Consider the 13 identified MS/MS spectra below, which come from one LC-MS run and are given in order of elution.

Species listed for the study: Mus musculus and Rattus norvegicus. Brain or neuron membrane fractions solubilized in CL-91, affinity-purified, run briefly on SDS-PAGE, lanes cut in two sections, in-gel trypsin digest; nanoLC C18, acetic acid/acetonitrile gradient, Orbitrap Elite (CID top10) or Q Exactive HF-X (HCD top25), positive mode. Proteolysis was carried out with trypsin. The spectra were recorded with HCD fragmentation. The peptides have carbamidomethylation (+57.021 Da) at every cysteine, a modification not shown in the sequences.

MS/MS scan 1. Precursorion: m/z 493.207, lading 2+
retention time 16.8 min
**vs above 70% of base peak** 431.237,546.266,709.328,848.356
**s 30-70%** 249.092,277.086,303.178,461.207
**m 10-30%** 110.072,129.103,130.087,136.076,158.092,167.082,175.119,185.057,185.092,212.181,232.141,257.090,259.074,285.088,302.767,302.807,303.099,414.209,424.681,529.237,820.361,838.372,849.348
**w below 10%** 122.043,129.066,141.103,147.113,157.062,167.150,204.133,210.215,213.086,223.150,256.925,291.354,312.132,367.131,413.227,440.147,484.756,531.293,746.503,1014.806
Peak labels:
175.119,y1
232.141,y2
303.178,y3
431.237,y4
546.266,y5
709.328,y6
838.372,y7
277.086,b2
440.147,b3
158.092,y1-17
413.227,y4-18
414.209,y4-17
529.237,y5-17
820.361,y7-18
213.086,b2-64
259.074,b2-18
249.092,a2
461.207,precursor-64^2
129.066,internal-AG
136.076,immonium Y
Best match: M[Oxidation]EYDQAGR
Estimated confidence: 99%
PTMs: oxidation on M1
Elemental formula: C39H60N12O16S
Intensity explained: 59%
Cleavages seen: 7 of 7

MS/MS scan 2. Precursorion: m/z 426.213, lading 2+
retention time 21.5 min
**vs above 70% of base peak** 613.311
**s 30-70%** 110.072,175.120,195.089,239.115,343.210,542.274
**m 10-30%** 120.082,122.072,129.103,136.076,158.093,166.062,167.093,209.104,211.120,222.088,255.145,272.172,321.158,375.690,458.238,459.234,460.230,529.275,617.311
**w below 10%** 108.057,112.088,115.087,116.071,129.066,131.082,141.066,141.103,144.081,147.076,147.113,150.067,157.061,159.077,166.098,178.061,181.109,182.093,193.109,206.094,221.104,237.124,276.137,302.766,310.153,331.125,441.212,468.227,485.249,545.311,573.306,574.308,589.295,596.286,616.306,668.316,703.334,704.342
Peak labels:
175.120,y1
485.249,y3
542.274,y4
613.311,y5
375.690,y6^2
239.115,b2
310.153,b3
158.093,y1-17
321.158,y2-17
468.227,y3-17
596.286,y5-17
221.104,b2-18
211.120,a2
129.066,internal-AG
181.109,internal-HA-28
209.104,internal-HA
276.137,internal-AGF
110.072,immonium H
112.088,immonium R-17
120.082,immonium F
136.076,immonium Y
Best match: THAGFYR
Estimated confidence: 99%
PTMs: none
Elemental formula: C39H54N12O10
Intensity explained: 49%
Cleavages seen: 5 of 6
Probably co-isolated: KSDAGISSADAPR, 3+, precursor 425.55. Ions: y2 272.172, y3 343.210, y4 458.238, y5 529.275, y6 616.306

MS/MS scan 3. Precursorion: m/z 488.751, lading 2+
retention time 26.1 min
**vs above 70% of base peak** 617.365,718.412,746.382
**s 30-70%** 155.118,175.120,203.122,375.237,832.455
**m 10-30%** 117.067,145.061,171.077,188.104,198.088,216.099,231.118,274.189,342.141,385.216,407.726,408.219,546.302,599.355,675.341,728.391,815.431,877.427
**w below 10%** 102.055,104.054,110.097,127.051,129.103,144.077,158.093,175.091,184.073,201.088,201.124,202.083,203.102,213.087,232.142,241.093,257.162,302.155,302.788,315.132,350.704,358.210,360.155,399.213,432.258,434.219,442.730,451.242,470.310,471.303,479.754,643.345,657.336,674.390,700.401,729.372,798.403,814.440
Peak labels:
175.120,y1
232.142,y2
432.258,y4
546.302,y5
675.341,y6
746.382,y7
877.427,y8
231.118,b2
302.155,b3
158.093,y1-17
657.336,y6-18
203.122,a2
315.132,internal-AEN
102.055,immonium E
104.054,immonium M
Best match: VMAENSIGR
Estimated confidence: 99%
PTMs: none
Elemental formula: C39H69N13O14S
Intensity explained: 32%
Cleavages seen: 7 of 8
Probably co-isolated: GSNTELTVR, 2+, precursor 488.76. Ions: b2 145.061, y2 274.189, b4 360.155, y3 375.237, y5 617.365, y6 718.412, y7 832.455

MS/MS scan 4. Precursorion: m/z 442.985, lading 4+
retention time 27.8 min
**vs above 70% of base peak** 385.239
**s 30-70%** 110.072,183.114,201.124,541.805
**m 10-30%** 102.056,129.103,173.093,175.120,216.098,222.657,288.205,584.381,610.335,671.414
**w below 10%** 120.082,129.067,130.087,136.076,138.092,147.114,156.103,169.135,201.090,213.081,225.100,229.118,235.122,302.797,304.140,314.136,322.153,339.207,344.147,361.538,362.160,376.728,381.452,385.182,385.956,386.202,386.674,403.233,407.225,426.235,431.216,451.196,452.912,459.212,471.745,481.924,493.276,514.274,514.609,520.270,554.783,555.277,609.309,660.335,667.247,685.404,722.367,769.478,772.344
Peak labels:
175.120,y1
222.657,y3^2
769.478,y6
385.239,y6^2
493.276,y8^2
541.805,y9^2
361.538,y9^3
610.335,y10^2
407.225,y10^3
452.912,y11^3
481.924,y12^3
514.274,y13^3
385.956,y13^4
229.118,b2
376.728,y6-17^2
102.056,a1
201.124,a2
225.100,internal-SH
235.122,internal-HP
304.140,internal-PSH-18
314.136,internal-PTD
322.153,internal-PSH
344.147,internal-SHH-18
362.160,internal-SHH
451.196,internal-HPTD
459.212,internal-PSHH
110.072,immonium H
514.609,y13^3 isotope
Best match: EVPSHHPTDPVELRR
Estimated confidence: 99%
PTMs: none
Elemental formula: C76H121N25O24
Intensity explained: 60%
Cleavages seen: 9 of 14

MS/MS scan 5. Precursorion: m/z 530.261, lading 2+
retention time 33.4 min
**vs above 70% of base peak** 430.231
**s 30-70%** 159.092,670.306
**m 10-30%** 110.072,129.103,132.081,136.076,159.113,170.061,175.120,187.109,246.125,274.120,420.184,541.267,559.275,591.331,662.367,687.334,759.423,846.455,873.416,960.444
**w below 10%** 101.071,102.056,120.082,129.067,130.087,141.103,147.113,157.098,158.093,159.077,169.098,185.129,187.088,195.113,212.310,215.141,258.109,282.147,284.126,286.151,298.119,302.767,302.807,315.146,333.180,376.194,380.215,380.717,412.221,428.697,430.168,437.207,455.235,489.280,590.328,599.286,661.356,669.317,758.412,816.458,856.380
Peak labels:
147.113,y1
333.180,y3
430.231,y4
559.275,y5
687.334,y6
873.416,y7
437.207,y7^2
960.444,y8
187.109,b2
129.103,y1-18
130.087,y1-17
412.221,y4-18
541.267,y5-18
669.317,y6-18
670.306,y6-17
856.380,y7-17
428.697,y7-17^2
169.098,b2-18
159.113,a2
246.125,internal-SW-28
258.109,internal-QE
274.120,internal-SW
284.126,internal-EPG
315.146,internal-WQ
101.071,immonium Q
102.056,immonium E
159.092,immonium W
Best match: VSWQEPGEK
Estimated confidence: 99%
PTMs: none
Elemental formula: C47H70N12O16
Intensity explained: 60%
Cleavages seen: 7 of 8

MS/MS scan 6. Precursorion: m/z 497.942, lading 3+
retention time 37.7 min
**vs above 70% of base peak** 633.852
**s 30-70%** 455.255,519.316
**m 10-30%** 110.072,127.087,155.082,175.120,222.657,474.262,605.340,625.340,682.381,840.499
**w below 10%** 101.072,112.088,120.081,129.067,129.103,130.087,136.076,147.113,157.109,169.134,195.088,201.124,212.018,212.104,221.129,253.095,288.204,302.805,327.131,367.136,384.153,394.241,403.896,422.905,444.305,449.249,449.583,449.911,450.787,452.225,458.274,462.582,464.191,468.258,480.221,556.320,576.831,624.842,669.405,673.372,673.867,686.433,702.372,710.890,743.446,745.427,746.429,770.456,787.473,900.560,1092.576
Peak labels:
175.120,y1
444.305,y3
222.657,y3^2
686.433,y5
787.473,y6
394.241,y6^2
900.560,y7
450.787,y7^2
519.316,y8^2
576.831,y9^2
605.340,y10^2
633.852,y11^2
422.905,y11^3
682.381,y12^2
455.255,y12^3
710.890,y13^2
474.262,y13^3
129.067,b2
157.109,y1-18
556.320,y4-17
669.405,y5-17
770.456,y6-17
624.842,y11-18^2
625.340,y11-17^2
673.372,y12-18^2
673.867,y12-17^2
702.372,y13-17^2
101.072,a2
127.087,internal-GP-28
155.082,internal-GP
212.104,internal-GPG
253.095,internal-DH
327.131,internal-PGGD
367.136,internal-GGDH
464.191,internal-PGGDH
110.072,immonium H
112.088,immonium R-17
Best match: AGPGGDHITLELRR
Estimated confidence: 99%
PTMs: none
Elemental formula: C63H106N22O20
Intensity explained: 79%
Cleavages seen: 11 of 13

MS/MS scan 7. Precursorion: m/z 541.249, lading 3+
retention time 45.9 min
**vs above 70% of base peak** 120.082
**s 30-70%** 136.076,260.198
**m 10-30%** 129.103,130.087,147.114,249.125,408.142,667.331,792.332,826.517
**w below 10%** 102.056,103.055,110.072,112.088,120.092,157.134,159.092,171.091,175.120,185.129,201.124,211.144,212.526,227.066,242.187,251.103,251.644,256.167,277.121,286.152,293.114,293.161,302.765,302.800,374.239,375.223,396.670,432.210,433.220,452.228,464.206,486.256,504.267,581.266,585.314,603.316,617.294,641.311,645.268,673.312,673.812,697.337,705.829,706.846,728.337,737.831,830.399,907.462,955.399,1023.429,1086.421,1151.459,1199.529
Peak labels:
147.114,y1
260.198,y2
375.223,y3
504.267,y4
667.331,y5
830.399,y6
673.312,y10^2
737.831,y11^2
277.121,b2
433.220,b3
792.332,b6
396.670,b6^2
955.399,b7
129.103,y1-18
130.087,y1-17
242.187,y2-18
486.256,y4-18
464.206,y7-18^2
641.311,y10-64^2
705.829,y11-64^2
728.337,b6-64
249.125,a2
286.152,internal-ER
293.114,internal-YE
408.142,internal-YED
102.056,immonium E
112.088,immonium R-17
120.082,immonium F
136.076,immonium Y
673.812,y10^2 isotope
Best match: FERPM[Oxidation]DYYEDLK
Estimated confidence: 99%
PTMs: oxidation on M5
Elemental formula: C73H104N16O24S
Intensity explained: 74%
Cleavages seen: 9 of 11

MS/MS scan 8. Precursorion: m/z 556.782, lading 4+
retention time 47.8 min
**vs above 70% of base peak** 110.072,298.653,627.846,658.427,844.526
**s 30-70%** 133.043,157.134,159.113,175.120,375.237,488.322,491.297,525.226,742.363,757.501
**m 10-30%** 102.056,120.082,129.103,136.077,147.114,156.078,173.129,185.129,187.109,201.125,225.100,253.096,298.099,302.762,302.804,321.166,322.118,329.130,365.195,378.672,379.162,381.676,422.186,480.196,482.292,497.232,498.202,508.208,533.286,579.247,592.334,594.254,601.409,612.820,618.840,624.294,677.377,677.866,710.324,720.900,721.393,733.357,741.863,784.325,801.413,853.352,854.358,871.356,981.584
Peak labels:
175.120,y1
375.237,y3
488.322,y4
601.409,y5
658.427,y6
757.501,y7
844.526,y8
981.584,y9
491.297,y9^2
592.334,y11^2
627.846,y12^2
677.377,y13^2
720.900,y14^2
365.195,b3
525.226,b4
624.294,b5
784.325,b6
871.356,b7
482.292,y9-18^2
618.840,y12-18^2
853.352,b7-18
497.232,a4
159.113,internal-SV-28
173.129,internal-LS-28
187.109,internal-SV
201.125,internal-LS
225.100,internal-HS
253.096,internal-DH
298.099,internal-HC
110.072,immonium H
133.043,immonium C(cam)
854.358,b7-18 isotope
Best match: VQHCVCSVASDHSVGLLSLR
Estimated confidence: 99%
PTMs: only the fixed ones
Elemental formula: C92H154N30O30S2
Intensity explained: 65%
Cleavages seen: 15 of 19

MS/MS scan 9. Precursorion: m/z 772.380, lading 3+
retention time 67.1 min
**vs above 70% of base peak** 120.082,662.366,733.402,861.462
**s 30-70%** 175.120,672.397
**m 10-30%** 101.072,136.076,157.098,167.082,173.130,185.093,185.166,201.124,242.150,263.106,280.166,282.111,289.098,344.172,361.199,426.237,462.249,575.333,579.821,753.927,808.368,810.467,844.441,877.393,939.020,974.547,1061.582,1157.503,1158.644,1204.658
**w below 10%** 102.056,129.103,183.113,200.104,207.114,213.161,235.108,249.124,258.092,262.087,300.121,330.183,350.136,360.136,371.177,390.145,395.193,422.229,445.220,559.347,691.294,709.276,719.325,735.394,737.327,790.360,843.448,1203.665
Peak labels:
175.120,y1
361.199,y2
462.249,y3
575.333,y4
662.366,y5
733.402,y6
861.462,y7
974.547,y8
1061.582,y9
579.821,y10^2
201.124,b2
737.327,b6
808.368,b7
1157.503,b10
344.172,y2-17
445.220,y3-17
843.448,y7-18
844.441,y7-17
422.229,y7-18^2
183.113,b2-18
330.183,b3-18
719.325,b6-18
790.360,b7-18
877.393,b8-18
173.130,a2
157.098,internal-PS-28
167.082,internal-PS-18
185.093,internal-PS
200.104,internal-QA
207.114,internal-SF-28
235.108,internal-SF
242.150,internal-LQ
249.124,internal-TF
262.087,internal-TC
263.106,internal-FD
282.111,internal-DPS-18
289.098,internal-CQ
300.121,internal-DPS
350.136,internal-SFD
360.136,internal-CQA
390.145,internal-TCQ
426.237,internal-PSLQ
101.072,immonium Q
120.082,immonium F
Best match: VTFTCQASFDPSLQASITWR
Estimated confidence: 99%
PTMs: only the fixed ones
Elemental formula: C103H155N27O32S
Intensity explained: 76%
Cleavages seen: 13 of 19

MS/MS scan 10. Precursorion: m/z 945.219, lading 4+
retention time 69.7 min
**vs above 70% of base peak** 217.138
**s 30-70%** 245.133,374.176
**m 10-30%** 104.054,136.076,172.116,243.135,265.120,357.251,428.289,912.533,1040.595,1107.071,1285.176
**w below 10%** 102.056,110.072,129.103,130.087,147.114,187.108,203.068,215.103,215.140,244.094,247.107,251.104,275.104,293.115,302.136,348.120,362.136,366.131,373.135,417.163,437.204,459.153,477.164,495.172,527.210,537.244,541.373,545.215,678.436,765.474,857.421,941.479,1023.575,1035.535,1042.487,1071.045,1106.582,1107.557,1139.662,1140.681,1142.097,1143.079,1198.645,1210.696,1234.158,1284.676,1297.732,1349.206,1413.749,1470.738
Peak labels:
147.114,y1
357.251,y3
428.289,y4
541.373,y5
678.436,y6
765.474,y7
912.533,y8
1040.595,y9
1139.662,y10
1210.696,y11
1297.732,y12
1035.535,y19^2
1071.045,y20^2
1106.582,y21^2
1142.097,y22^2
1198.645,y23^2
1234.158,y24^2
1284.676,y25^2
1349.206,y26^2
1470.738,y28^2
245.133,b2
374.176,b3
537.244,b4
129.103,y1-18
130.087,y1-17
1023.575,y9-17
217.138,a2
187.108,internal-DV-28
203.068,internal-SD
215.103,internal-DV
215.140,internal-LE-28
243.135,internal-LE
244.094,internal-DQ
251.104,internal-YS
265.120,internal-EY-28
275.104,internal-EY-18
293.115,internal-EY
302.136,internal-SDV
348.120,internal-YSD-18
366.131,internal-YSD
373.135,internal-DQE
417.163,internal-SDVD
495.172,internal-EYSD
102.056,immonium E
104.054,immonium M
110.072,immonium H
136.076,immonium Y
1285.176,y25^2 isotope
Best match: MLEYSDVDQETALAAAHGFTGCLSAVQFSHIAPLK
Estimated confidence: 99%
PTMs: only the fixed ones
Elemental formula: C167H257N43O53S2
Intensity explained: 84%
Cleavages seen: 23 of 34

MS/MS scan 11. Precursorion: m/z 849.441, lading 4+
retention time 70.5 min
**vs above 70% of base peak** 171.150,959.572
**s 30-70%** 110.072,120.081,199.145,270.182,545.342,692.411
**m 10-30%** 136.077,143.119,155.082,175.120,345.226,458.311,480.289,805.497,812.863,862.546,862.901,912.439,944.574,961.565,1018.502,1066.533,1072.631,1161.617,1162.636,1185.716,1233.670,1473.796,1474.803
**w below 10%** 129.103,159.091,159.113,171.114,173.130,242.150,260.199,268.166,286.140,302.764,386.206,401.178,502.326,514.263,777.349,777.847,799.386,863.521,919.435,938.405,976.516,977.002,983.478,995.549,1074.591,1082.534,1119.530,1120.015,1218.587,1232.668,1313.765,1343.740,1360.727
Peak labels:
175.120,y1
345.226,y3
458.311,y4
545.342,y5
692.411,y6
805.497,y7
959.572,y9
480.289,y9^2
1074.591,y10
1232.668,y12
1360.727,y13
199.145,b2
270.182,b3
1218.587,b23^2
171.150,a2
143.119,internal-VA-28
155.082,internal-PG
171.114,internal-VA
242.150,internal-LQ
268.166,internal-PGL
286.140,internal-AVD
110.072,immonium H
120.081,immonium F
136.077,immonium Y
159.091,immonium W
1233.670,y12 isotope
Best match: VVAVDADSGHNAWLSYHVLQASDPGLFSLGLR
Estimated confidence: 90%
PTMs: none
Elemental formula: C153H232N42O46
Intensity explained: 64%
Cleavages seen: 12 of 31

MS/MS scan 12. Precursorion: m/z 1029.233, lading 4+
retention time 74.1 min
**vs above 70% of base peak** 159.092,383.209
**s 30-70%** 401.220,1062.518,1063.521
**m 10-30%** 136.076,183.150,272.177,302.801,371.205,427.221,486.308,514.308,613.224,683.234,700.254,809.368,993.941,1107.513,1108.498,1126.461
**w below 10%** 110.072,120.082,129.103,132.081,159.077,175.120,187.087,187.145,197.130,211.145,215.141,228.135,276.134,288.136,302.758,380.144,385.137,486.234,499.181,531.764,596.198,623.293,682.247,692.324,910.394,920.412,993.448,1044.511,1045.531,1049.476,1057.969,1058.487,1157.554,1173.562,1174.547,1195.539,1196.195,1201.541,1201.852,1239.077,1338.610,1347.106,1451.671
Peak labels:
371.205,y3
486.234,y4
623.293,y5
809.368,y6
1062.518,y9
531.764,y9^2
993.448,y16^2
215.141,b2
401.220,b3
514.308,b4
129.103,y1-18
1044.511,y9-18
1173.562,y10-17
197.130,b2-18
383.209,b3-18
1108.498,b10-18
1195.539,b11-18
187.145,a2
486.308,a4
183.150,internal-IP-28
211.145,internal-IP
228.135,internal-VQ
276.134,internal-QF
288.136,internal-TW
385.137,internal-PGDD
427.221,internal-PITD
499.181,internal-PGDDN
613.224,internal-PGDDNN
692.324,internal-PGVWHD
110.072,immonium H
120.082,immonium F
136.076,immonium Y
159.092,immonium W
1063.521,y9 isotope
Best match: LTWIPGDDNNSPITDYVVQFEEDQFQPGVWHDHSK
Estimated confidence: 90%
PTMs: none
Elemental formula: C186H261N47O60
Intensity explained: 68%
Cleavages seen: 9 of 34

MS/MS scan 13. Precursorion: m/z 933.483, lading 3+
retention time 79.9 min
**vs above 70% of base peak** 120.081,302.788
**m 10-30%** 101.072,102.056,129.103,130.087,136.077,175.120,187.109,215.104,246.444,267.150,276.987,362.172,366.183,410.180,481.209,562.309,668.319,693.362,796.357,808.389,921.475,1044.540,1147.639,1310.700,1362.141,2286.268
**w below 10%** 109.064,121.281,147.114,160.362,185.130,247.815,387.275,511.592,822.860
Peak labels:
147.114,y1
808.389,y8
921.475,y9
1147.639,y11
1310.700,y12
215.104,b2
362.172,b3
693.362,b6
129.103,y1-18
130.087,y1-17
1044.540,b18-18^2
187.109,a2
185.130,internal-AI
366.183,internal-FFA
481.209,internal-DFFA
102.056,immonium E
120.081,immonium F
136.077,immonium Y
Best match: VDFFAIEMLDGHLYLLLDMGSGTIK
Estimated confidence: 90%
PTMs: none
Elemental formula: C129H200N28O37S2
Intensity explained: 54%
Cleavages seen: 8 of 24